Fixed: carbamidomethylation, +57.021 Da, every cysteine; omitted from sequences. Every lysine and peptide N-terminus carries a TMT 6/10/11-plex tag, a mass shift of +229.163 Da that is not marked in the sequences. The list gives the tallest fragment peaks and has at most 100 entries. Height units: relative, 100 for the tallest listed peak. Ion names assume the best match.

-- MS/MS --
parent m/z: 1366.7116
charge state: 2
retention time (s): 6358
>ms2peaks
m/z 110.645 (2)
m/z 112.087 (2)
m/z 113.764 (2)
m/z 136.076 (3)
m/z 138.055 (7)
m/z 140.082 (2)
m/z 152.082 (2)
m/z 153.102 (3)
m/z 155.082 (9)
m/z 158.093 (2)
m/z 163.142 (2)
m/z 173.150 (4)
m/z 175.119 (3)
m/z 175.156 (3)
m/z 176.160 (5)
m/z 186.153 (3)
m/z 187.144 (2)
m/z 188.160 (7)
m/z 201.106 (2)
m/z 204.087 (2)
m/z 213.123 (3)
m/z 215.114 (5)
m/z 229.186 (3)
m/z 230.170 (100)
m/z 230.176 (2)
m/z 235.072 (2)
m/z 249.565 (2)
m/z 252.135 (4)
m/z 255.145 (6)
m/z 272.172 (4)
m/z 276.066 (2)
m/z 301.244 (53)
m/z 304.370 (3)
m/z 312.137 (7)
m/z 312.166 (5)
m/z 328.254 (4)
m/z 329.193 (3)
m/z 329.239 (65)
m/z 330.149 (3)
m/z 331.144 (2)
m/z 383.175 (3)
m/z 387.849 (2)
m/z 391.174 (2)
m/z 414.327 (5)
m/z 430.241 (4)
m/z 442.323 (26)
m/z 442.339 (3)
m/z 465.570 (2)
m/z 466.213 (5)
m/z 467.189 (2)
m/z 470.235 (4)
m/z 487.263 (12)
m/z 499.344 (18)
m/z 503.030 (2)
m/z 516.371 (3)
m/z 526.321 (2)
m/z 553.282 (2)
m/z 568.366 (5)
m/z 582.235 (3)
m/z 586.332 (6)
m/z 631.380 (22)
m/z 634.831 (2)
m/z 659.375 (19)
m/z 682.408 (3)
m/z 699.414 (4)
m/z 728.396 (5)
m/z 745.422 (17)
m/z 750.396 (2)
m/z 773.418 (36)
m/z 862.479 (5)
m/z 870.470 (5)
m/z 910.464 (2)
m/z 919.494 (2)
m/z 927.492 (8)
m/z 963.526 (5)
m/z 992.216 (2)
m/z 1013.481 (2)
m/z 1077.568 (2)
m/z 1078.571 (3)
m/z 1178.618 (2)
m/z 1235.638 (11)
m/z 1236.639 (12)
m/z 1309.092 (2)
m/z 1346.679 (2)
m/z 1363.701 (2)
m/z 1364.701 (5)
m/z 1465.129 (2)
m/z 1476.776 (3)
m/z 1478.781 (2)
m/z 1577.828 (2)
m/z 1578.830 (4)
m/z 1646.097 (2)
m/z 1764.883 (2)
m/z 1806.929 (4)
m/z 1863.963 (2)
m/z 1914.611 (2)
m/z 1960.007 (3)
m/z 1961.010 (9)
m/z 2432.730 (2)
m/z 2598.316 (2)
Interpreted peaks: y1 175.119 | y2 272.172 | y3 329.193 | y4 430.241 | y5 487.263 | y6 586.332 | y7 699.414 | y8 862.479 | y9 963.526 | y10 1077.568 | y11 1178.618 | y12 1235.638 | y13 1363.701 | y14 1476.776 | y15 1577.828 | y19 1960.007 | b1 329.239 | b2 442.323 | b3 499.344 | b4 659.375 | b5 773.418 | b6 870.470 | b7 927.492 | y1-NH3 158.093 | y2-NH3 255.145 | y3-NH3 312.166 | y5-NH3 470.235 | y13-NH3 1346.679 | b7-NH3 910.464 | a1 301.244 | a2 414.327 | a4 631.380 | a5 745.422 | int. PG 155.082 | int. PGP 252.135 | int. PMT-H2O 312.137 | int. PMT 330.149 | int. LGC 331.144 | int. PGPM 383.175 | imm. R-NH3 112.087 | imm. Y 136.076 | tag ion 230.170 | y12 13C 1236.639 | y15 13C 1578.830
Proposed peptide: VLGCNPGPMTLQGTNTYLVGTGPR (prob. 99%)
Mods: only the fixed ones
Formula: C115[13C]4H195N32[15N]O36S2
Error: +3.6 ppm
Matched intensity: 76%
Bonds covered: 22 of 23
Source protein: Endoribonuclease LACTB2 (LACTB2, Q53H82)
Protein positions: 18-41
Species: Homo sapiens
Observed mass: 2731.409 Da

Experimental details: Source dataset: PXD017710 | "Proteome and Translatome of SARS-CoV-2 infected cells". Sample from Homo sapiens. Proteins were proteolysed with trypsin. Note that the data were acquired on Q Exactive HF with HCD fragmentation.